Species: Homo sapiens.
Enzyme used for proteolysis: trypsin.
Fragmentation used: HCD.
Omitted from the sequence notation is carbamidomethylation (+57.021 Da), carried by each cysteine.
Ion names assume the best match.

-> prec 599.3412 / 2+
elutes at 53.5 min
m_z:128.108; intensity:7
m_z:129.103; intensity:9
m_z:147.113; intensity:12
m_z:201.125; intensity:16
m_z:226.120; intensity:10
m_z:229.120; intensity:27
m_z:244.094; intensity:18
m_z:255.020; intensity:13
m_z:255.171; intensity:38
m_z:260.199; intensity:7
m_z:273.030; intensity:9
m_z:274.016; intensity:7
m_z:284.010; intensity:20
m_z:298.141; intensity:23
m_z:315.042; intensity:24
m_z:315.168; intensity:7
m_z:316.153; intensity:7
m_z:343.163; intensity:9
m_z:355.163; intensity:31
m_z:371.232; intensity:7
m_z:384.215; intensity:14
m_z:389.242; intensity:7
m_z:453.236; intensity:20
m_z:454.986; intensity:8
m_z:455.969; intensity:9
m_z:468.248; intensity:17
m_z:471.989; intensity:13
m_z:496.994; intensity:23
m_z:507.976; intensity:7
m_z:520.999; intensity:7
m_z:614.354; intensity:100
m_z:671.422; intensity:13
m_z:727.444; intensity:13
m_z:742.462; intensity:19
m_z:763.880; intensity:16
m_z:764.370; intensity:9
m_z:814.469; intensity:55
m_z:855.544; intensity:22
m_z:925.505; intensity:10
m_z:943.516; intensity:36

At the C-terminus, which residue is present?
K, that is, lysine.

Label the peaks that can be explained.
614.354 (y5), 814.469 (y7), 255.171 (b2), 943.516 (y8), 355.163 (int PQE), 229.120 (int VE), 298.141 (int VES-18), 453.236 (b4-18), 468.248 (int LPQE), 201.125 (int SL), 384.215 (b3), 727.444 (y6), 147.113 (y1), 925.505 (y8-18), 226.120 (int PQ), 129.103 (y1-18), 260.199 (y2), 371.232 (y3-18), 389.242 (y3), 316.153 (int VES), 128.108 (a1)

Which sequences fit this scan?
(+42.01)-LVESLPQEIK, 0.99

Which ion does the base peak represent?
The peak at m/z 614.354 comes from y5, that is, the last 5 residues (PQEIK), charge 1+.

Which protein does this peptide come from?
Large ribosomal subunit protein bL12m (MRPL12, P52815), residues 164 to 173.

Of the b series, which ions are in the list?
b2 and b3.

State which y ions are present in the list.
y1, y2, y3, y5, y6, y7 and y8.